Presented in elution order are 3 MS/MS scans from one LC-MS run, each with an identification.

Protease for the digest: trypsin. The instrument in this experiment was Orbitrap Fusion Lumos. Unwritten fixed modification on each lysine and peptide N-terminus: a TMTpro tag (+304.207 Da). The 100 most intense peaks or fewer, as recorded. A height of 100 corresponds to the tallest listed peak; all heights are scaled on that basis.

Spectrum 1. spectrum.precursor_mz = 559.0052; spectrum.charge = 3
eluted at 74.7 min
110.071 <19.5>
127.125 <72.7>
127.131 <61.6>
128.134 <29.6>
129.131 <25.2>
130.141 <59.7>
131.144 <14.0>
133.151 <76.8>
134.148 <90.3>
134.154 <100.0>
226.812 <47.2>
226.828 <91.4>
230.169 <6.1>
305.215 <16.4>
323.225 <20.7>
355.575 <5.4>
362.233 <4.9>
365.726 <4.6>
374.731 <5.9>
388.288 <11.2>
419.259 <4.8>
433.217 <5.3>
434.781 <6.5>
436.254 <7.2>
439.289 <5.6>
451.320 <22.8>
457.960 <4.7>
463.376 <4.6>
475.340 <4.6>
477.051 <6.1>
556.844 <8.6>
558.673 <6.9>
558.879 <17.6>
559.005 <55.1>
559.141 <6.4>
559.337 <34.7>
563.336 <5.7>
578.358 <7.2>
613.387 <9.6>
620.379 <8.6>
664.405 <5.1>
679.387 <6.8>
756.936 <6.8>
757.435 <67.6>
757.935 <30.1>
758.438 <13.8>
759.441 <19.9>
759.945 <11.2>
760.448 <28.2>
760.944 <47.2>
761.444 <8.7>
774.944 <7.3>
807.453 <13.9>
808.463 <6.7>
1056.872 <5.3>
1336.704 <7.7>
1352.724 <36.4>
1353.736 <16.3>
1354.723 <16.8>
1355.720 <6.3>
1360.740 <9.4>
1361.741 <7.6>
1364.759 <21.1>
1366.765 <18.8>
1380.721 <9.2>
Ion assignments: 134.154: reporter ion; 134.148: reporter ion; 133.151: reporter ion; 127.125: reporter ion; 127.131: reporter ion; 130.141: reporter ion; 559.005: precursor+++; 559.337: precursor+++ isotope; 128.134: reporter ion; 129.131: reporter ion; 305.215: tag ion; 131.144: reporter ion; 807.453: y7+; 613.387: b5++; 556.844: b4++; 620.379: y8++; 436.254: b1+; 808.463: y7+ isotope; 434.781: b2++; 563.336: y5+; 433.217: y4-NH3+
Candidate: MKPFIFGAR
Assignment confidence: probable, 90%
Theoretical neutral mass: 1673.9936 Da
Cleavages seen: 4 of 8
Residues the ladder does not order: P3-F4, F6-R9

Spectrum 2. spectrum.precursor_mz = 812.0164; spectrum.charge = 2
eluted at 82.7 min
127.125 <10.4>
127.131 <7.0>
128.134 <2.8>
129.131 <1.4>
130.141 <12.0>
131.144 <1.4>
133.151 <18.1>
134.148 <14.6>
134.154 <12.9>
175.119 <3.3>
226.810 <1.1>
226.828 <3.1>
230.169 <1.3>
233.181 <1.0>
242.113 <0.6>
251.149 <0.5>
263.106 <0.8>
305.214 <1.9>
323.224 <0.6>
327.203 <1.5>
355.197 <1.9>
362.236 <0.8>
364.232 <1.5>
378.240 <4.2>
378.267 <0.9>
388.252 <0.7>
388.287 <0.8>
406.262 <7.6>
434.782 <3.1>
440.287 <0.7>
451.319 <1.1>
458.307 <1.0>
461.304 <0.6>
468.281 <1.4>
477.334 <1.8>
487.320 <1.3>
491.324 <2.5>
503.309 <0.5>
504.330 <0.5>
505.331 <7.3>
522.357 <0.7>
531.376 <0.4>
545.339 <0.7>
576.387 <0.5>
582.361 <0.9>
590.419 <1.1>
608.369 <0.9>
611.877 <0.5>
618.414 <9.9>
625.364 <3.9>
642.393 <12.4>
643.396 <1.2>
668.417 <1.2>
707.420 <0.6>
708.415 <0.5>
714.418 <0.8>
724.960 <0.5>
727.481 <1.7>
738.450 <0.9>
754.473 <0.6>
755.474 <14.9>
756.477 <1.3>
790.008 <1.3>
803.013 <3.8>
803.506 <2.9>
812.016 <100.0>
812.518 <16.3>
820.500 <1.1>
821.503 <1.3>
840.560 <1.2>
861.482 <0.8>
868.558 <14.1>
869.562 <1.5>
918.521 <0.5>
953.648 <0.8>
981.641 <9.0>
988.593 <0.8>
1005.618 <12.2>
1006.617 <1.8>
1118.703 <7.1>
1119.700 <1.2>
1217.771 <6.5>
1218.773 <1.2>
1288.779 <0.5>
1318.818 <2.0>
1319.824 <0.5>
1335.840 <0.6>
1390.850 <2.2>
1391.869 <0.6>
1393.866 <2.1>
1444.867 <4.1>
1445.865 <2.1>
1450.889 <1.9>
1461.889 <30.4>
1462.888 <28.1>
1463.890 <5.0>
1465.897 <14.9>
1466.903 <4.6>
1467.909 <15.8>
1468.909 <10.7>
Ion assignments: 812.016: precursor++; 133.151: reporter ion; 812.518: precursor++ isotope; 755.474: b4+; 134.148: reporter ion; 868.558: b5+; 134.154: reporter ion; 642.393: y6+; 1005.618: y9+; 130.141: reporter ion; 127.125: reporter ion; 618.414: b3+; 981.641: b6+; 406.262: b1+; 505.331: b2+; 1118.703: y10+; 127.131: reporter ion; 1217.771: y11+; 378.240: y7++; 625.364: y6-NH3+; 803.013: precursor-H2O++; 175.119: y1+; 434.782: y8++; 128.134: reporter ion; 491.324: b6++; 355.197: int(IPSG); 305.214: tag ion; 1006.617: y9+ isotope; 477.334: a2+; 727.481: a4+; 869.562: b5+ isotope; 364.232: int(LHL); 131.144: reporter ion; 129.131: reporter ion; 468.281: int(PSGIL); 487.320: b2-H2O+; 756.477: b4+ isotope; 840.560: a5+; 1119.700: y10+ isotope; 1218.773: y11+ isotope; 668.417: b10++; 643.396: y6+ isotope; 590.419: a3+; 458.307: y4+; 738.450: y7-NH3+; 378.267: a1+; 953.648: a6+; 988.593: y9-NH3+; 545.339: y5+; 242.113: int(PSG); 1335.840: b10+; 611.877: b9++; 724.960: b11++; 251.149: int(LH); 503.309: y9++
Candidate: TVLHLIPSGILR
Assignment confidence: confident, 99%
Theoretical neutral mass: 1622.0204 Da
Cleavages seen: 11 of 11
Residues the ladder does not order: none

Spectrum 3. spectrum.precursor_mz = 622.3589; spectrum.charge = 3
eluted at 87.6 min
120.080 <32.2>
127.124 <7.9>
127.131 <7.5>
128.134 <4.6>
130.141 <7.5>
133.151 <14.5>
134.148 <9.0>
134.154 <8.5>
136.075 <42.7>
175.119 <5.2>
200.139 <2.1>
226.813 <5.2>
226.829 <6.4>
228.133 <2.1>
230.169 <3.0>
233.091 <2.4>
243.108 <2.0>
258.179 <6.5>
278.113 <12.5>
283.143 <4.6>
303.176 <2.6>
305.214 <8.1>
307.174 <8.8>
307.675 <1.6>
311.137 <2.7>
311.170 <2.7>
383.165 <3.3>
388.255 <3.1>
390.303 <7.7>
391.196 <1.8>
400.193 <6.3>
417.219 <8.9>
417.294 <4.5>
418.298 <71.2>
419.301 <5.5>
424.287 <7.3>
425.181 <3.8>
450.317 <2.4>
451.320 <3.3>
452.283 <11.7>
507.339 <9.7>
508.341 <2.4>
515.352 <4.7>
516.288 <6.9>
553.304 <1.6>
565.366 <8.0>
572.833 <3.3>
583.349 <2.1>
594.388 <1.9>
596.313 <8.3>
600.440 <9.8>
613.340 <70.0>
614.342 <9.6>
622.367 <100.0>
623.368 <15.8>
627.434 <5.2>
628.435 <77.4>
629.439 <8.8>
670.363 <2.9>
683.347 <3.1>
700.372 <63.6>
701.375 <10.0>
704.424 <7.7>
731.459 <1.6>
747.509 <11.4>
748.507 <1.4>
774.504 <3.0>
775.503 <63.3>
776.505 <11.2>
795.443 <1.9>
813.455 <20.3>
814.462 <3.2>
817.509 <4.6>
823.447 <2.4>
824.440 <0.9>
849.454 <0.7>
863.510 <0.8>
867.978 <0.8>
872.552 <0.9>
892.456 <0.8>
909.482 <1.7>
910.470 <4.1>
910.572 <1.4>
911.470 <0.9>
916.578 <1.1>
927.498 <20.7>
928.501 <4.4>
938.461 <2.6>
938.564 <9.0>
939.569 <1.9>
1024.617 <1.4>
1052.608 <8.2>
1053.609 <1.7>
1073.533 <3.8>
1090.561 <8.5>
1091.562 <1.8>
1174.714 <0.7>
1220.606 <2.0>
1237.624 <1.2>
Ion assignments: 628.435: b3+; 418.298: b1+; 613.340: y5+; 700.372: y6+; 775.503: b4+; 136.075: immonium Y; 120.080: immonium F; 927.498: y8+; 813.455: y7+; 133.151: reporter ion; 278.113: int(YN); 747.509: a4+; 776.505: b4+ isotope; 701.375: y6+ isotope; 600.440: a3+; 614.342: y5+ isotope; 938.564: b5+; 134.148: reporter ion; 417.219: y3+; 629.439: b3+ isotope; 307.174: y5++; 1090.561: y9+; 134.154: reporter ion; 596.313: y5-NH3+; 1052.608: b6+; 305.214: tag ion; 127.124: reporter ion; 390.303: a1+; 130.141: reporter ion; 127.131: reporter ion; 516.288: y4+; 400.193: y3-NH3+; 419.301: b1+ isotope; 175.119: y1+; 515.352: b2+; 128.134: reporter ion; 283.143: int(FY-CO); 928.501: y8+ isotope; 910.470: y8-NH3+; 425.181: int(FYN); 1073.533: y9-NH3+; 814.462: y7+ isotope; 683.347: y6-NH3+; 311.137: int(FY); 311.170: int(PVN); 303.176: y2+; 228.133: int(NL); 200.139: int(NL-CO); 243.108: int(NQ); 1220.606: y10-NH3+; 939.569: b5+ isotope; 795.443: y7-H2O+; 1091.562: y9+ isotope; 391.196: int(YNL); 909.482: y8-H2O+; 1053.609: b6+ isotope; 307.675: y5++ isotope; 1024.617: a6+; 748.507: a4+ isotope; 910.572: a5+; 1237.624: y10+; 911.470: y8-NH3+ isotope
Candidate: LPLFYNLSPVNQR
Assignment confidence: confident, 99%
Theoretical neutral mass: 1864.0532 Da
Cleavages seen: 12 of 12
Residues the ladder does not order: none